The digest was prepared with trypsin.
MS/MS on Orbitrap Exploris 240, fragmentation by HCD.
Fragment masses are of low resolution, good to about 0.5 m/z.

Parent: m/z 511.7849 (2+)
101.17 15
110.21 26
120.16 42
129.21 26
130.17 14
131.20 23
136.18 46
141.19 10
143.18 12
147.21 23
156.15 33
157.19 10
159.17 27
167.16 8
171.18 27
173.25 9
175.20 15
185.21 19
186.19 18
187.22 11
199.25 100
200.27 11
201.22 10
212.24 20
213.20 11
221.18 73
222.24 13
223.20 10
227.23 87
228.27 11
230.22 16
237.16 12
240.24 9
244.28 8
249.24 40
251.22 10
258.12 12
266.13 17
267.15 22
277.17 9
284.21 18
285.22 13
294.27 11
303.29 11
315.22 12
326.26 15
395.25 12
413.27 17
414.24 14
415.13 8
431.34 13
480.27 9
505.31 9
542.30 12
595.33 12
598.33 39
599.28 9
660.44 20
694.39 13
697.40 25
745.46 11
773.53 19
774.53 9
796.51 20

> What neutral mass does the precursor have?
1021.555 Da. Working: subtract the proton mass 1.00728 from the m/z, then multiply by 2.

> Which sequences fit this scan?
1. ILVVGQEQH (confidence 99%)

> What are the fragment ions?
a2 (199.25); b2 (227.23); y5 (598.33); y1 (156.15); imm H (110.21); y6 (697.40); y2-NH3 (267.15); y7 (796.51); y2 (284.21); y3 (413.27); b3 (326.26); y3-H2O (395.25); y5 iso1 (599.28)

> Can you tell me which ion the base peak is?
That's a2 at m/z 199.25, in other words the first 2 residues (IL), charge 1+, minus CO.